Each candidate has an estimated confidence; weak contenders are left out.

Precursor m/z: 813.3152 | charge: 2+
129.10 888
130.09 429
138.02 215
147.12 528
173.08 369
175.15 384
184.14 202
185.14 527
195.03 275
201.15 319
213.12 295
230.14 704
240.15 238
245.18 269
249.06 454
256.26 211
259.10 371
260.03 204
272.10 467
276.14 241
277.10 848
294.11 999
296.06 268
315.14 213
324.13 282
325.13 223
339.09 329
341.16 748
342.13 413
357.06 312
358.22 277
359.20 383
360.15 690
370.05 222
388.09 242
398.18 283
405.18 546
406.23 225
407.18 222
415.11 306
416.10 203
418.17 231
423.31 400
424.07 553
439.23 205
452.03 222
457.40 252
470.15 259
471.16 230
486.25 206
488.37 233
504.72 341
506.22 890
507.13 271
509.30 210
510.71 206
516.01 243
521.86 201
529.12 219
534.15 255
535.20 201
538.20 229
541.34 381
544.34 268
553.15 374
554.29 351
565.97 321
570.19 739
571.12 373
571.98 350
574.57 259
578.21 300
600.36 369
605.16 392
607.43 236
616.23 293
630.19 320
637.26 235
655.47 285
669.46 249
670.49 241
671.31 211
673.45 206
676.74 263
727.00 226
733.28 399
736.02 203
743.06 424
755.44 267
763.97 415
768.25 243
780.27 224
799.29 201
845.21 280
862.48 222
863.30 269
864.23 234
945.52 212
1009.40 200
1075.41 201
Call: M[+15.9949]EM[+15.9949]EM[+15.9949]EQVFEM[+15.9949]K
Conf.: near certain
Explained intensity: 21% | Bond coverage: 8 of 11 | Protein's organism: Mus musculus
Labelled peaks: 129.10 [y1-H2O], 147.12 [y1], 249.06 [a2], 259.10 [b2-H2O], 276.14 [y2-H2O], 277.10 [b2], 294.11 [y2], 423.31 [y3], 424.07 [b3], 553.15 [b4], 570.19 [y4], 571.12 [y4 isotope], 669.46 [y5]

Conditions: The origin of the sample is Mus musculus. The sample: material: spinal cord lysate; extract: SDS-PAGE gel slice, in-gel trypsin digest. Spectrometer: Orbitrap Fusion Lumos. MS2 resolution: low (0.5 m/z tolerance).